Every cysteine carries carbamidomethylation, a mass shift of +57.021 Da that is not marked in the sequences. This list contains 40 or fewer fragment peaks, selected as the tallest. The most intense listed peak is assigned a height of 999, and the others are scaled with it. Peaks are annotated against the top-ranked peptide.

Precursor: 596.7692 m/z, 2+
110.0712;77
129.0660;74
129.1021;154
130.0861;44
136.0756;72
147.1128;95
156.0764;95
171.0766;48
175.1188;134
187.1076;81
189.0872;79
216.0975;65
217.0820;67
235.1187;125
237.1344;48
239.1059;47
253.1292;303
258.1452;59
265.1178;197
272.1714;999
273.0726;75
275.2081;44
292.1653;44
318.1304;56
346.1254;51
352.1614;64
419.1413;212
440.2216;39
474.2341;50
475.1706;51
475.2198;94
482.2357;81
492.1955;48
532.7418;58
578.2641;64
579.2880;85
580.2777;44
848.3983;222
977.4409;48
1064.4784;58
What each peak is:
| m/z | ion |
|---|---|
| 147.11 | y1 |
| 275.21 | y2 |
| 848.40 | y7 |
| 977.44 | y8 |
| 1064.48 | y9 |
| 532.74 | y9++ |
| 129.07 | b2 |
| 216.10 | b3 |
| 129.10 | y1-H2O |
| 130.09 | y1-NH3 |
Sequence: GASEGEEEEKK, probability 0.99
Precursor mass error: -1.4 ppm
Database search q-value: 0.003
Protein match: Plasma membrane calcium-transporting ATPase 4 (ATP2B4, D3K0R6)
Peptide ends: one end was not made by the enzyme
Order not shown by the fragments: G1-A2, G5-E9

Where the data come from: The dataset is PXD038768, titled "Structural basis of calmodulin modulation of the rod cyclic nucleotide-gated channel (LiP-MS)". The sample is from Bos taurus. Sample conditions: material: rod outer segment membranes. Digestion enzyme: trypsin. Spectra from Orbitrap Exploris 480, fragmentation method HCD.